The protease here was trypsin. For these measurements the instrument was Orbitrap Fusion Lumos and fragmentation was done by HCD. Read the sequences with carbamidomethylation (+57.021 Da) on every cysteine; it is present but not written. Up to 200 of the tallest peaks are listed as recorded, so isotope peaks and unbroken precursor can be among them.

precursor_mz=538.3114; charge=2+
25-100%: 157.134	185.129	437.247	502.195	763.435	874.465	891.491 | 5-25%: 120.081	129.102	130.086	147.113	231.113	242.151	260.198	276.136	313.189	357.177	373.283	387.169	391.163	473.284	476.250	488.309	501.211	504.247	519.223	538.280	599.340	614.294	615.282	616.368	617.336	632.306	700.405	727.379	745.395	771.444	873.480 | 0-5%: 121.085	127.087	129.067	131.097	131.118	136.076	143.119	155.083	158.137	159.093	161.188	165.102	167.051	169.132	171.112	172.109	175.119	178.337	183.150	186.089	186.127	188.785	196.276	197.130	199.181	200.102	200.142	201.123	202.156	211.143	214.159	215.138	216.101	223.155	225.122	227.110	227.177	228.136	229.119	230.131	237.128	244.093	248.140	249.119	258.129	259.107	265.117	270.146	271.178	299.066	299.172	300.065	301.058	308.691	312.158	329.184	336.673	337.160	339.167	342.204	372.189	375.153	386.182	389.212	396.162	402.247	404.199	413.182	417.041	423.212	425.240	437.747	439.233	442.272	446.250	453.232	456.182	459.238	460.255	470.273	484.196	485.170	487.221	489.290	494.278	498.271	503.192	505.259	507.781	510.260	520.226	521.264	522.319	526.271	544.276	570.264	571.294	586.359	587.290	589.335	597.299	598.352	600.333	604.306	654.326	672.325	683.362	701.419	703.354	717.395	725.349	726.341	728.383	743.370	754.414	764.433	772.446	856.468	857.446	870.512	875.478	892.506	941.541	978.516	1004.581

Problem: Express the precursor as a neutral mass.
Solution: By the relation M = (m/z − 1.00728) × 2, M is 1074.608 Da.

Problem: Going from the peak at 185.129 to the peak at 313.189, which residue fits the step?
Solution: gap=128.060; residue=glutamine (Q); residue mass=128.059

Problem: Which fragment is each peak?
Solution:
| m/z | ion |
|---|---|
| 147.113 | y1 +K |
| 260.198 | y2 +I |
| 373.283 | y3 +L |
| 488.309 | y4 +D |
| 616.368 | y5 +Q |
| 308.691 | y5 2+ |
| 763.435 | y6 +F |
| 891.491 | y7 +Q |
| 446.250 | y7 2+ |
| 1004.581 | y8 +L |
| 185.129 | b2 +AL |
| 313.189 | b3 +Q |
| 460.255 | b4 +F |
| 703.354 | b6 +QD |
| 129.102 | y1-H2O |
| 130.086 | y1-NH3 |
| 598.352 | y5-H2O |
| 599.340 | y5-NH3 |
| 873.480 | y7-H2O |
| 874.465 | y7-NH3 |
| 437.247 | y7-H2O 2+ |
| 494.278 | y8-NH3 2+ |
| 571.294 | b5-NH3 |
| 157.134 | a2 |
| 199.181 | int LI-CO |
| 201.123 | int DL-CO |
| 216.101 | int QD-CO |
| 227.177 | int LI |
| 229.119 | int DL |
| 242.151 | int LQ |
| 244.093 | int QD |
| 248.140 | int QF-CO |
| 276.136 | int QF |
| 342.204 | int DLI |
| 357.177 | int QDL |
| 391.163 | int FQD |
| 504.247 | int FQDL |
| 519.223 | int QFQD |
| 120.081 | imm. F |
| 121.085 | imm. F isotope |
| 158.137 | a2 isotope |
| 437.747 | y7-H2O 2+ isotope |
| 520.226 | int QFQD isotope |
| 764.433 | y6 isotope |

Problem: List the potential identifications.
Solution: {"ALQFQDLIK": "99%"}

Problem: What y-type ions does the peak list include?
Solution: y1, y2, y3, y4, y5, y6, y7 and y8.

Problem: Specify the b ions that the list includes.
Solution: b2, b3, b4 and b6.

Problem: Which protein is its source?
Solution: Immunity-related GTPase family M protein 3 (Igtp, Q9DCE9), residues 345 to 353.